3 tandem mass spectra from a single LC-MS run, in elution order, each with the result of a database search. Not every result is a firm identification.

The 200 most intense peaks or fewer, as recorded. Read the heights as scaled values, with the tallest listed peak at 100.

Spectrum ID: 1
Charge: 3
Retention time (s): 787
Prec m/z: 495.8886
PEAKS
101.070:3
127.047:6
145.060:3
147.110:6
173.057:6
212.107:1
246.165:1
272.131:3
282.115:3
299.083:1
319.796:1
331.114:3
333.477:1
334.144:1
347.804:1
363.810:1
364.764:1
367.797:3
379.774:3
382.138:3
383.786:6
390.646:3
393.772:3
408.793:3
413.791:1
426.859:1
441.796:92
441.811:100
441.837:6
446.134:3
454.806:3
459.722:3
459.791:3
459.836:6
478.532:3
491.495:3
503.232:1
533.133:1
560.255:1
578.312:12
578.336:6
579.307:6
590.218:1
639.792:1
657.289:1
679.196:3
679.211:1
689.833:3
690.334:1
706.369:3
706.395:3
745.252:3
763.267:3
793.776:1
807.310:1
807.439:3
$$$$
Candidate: GDGSM[Oxidation]SQTQSGSTVK (probable, 90%)
PTMs: oxidation on M5
Formula: C56H96N18O27S
Theoretical neutral mass: 1484.6413 Da
Share of listed intensity explained: 16%
Taxon: Achromobacter lyticus
Neutral mass: 1484.644 Da
Interpreted peaks: 147.110 = y1 | 578.312 = y6 | 706.369 = y7 | 807.439 = y8 | 657.289 = y13^2 | 173.057 = b2 | 679.211 = b7 | 459.722 = y9-17^2 | 503.232 = y10-17^2 | 446.134 = b5-18 | 763.267 = b8-17 | 145.060 = a2 | 101.070 = immonium Q | 579.307 = y6 13C

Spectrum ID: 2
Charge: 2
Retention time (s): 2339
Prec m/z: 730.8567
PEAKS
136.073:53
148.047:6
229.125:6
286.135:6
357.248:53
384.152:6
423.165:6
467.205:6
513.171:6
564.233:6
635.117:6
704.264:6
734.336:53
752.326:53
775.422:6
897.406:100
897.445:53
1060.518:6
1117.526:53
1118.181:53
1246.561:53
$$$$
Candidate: LTEGYYVM[Dioxidation]DPLK (possible, 40%)
Neutral mass: 1459.699 Da
Interpreted peaks: 357.248 = y3 | 897.445 = y7 | 1060.518 = y8 | 1117.526 = y9 | 1246.561 = y10 | 384.152 = internal-GYY | 136.073 = immonium Y

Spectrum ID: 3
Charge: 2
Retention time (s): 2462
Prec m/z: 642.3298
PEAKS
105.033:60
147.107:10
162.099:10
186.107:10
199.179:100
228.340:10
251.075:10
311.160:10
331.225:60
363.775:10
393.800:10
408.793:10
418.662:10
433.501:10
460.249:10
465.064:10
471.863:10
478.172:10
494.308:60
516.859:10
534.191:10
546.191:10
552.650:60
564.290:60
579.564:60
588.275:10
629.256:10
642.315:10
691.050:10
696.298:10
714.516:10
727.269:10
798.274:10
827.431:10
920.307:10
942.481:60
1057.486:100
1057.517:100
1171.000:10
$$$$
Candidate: LIDDM[Dioxidation]VAYALK (probable, 85%)
PTMs: dioxidation on M5
Formula: C57H94N12O19S
Theoretical neutral mass: 1282.6479 Da
Share of listed intensity explained: 39%
Neutral mass: 1282.645 Da
Interpreted peaks: 331.225 = y3 | 494.308 = y4 | 827.431 = y7 | 942.481 = y8 | 1057.486 = y9 | 199.179 = a2

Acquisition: Taxon: Lolium multiflorum. Sample details: material: root. Digestion enzyme: trypsin. Data acquired on TripleTOF 6600.